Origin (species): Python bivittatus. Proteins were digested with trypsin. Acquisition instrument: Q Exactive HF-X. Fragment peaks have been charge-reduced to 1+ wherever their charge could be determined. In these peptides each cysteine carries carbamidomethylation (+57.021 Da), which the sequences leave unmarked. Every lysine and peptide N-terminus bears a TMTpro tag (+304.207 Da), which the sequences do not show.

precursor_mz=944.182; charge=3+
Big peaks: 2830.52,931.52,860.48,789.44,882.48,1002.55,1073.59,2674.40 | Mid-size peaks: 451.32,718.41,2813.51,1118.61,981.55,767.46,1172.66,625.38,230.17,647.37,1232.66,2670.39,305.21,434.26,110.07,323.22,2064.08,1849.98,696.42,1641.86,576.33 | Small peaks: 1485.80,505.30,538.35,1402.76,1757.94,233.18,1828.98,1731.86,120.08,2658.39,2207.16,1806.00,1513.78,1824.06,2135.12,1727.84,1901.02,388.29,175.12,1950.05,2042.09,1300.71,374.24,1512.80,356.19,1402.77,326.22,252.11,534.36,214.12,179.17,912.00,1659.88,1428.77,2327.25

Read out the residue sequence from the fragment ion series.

A precursor at m/z 944.182 with charge 3+ means a neutral mass of 2829.524 Da.

y series, reading in from the C-terminus, initial value water plus a proton (19.018):
y1 451.32: +432.30 = K(+304.21)
y2 538.35: +87.03 = S
y3 625.38: +87.03 = S
y4 696.42: +71.04 = A
y5 767.46: +71.04 = A
y6 882.48: +115.02 = D
y7 981.55: +99.07 = V
y8 1118.61: +137.06 = H
y9 1232.66: +114.05 = N
y11 1402.77: +170.11 = a mass that would fit A + V, or G + L/I
y 1757.94: +355.17 = an unresolved gap
y 1828.98: +71.04 = A
y 2042.09: +213.11 = a mass that would fit G + R, or N + V
Spacing between the final y ion and MH+: 788.44 = an unresolved gap

Reading the b ions from the N-terminus, with a proton (1.007) as the start:
b1 434.26: +433.25 = E with the terminal +304.21
b2 505.30: +71.04 = A
b3 576.33: +71.03 = A
b4 647.37: +71.04 = A
b5 718.41: +71.04 = A
b6 789.44: +71.03 = A
b7 860.48: +71.04 = A
b8 931.52: +71.04 = A
b9 1002.55: +71.03 = A
b10 1073.59: +71.04 = A
b11 1172.66: +99.07 = V
b12 1300.71: +128.05 = Q
b13 1428.77: +128.06 = Q
b14 1485.80: +57.03 = G
b 1849.98: +364.18 = an unresolved gap
b 2064.08: +214.10 = a mass that would fit D + V
b 2135.12: +71.04 = A

b 1485.80 plus y 1232.66 differs from the neutral mass plus two protons by 113.08 = L/I

Peptide: EAAAAAAAAAVQQGLNHVDAASSK | calculated mass: 2829.523 Da. These steps cannot tell L from I.

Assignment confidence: 99%
Fragment matches:
m/z 2830.52: precursor
m/z 931.52: b8
m/z 860.48: b7
m/z 789.44: b6
m/z 882.48: y6
m/z 1002.55: b9
m/z 1073.59: b10
m/z 451.32: y1
m/z 718.41: b5
m/z 1118.61: y8
m/z 981.55: y7
m/z 767.46: y5
m/z 1172.66: b11
m/z 625.38: y3
m/z 647.37: b4
m/z 1232.66: y9
m/z 305.21: whole tag
m/z 434.26: b1
m/z 110.07: immonium H
m/z 2064.08: b19
m/z 1849.98: b17
m/z 696.42: y4
m/z 1641.86: y13-NH3
m/z 576.33: b3
m/z 1485.80: b14
m/z 505.30: b2
m/z 538.35: y2
m/z 1757.94: y14
m/z 1828.98: y15
m/z 2135.12: b20
m/z 2042.09: y18
m/z 1300.71: b12
m/z 1512.80: y12-H2O
m/z 356.19: int VQQ
m/z 1402.77: y11
m/z 252.11: int NH
m/z 214.12: int AAA
m/z 1428.77: b13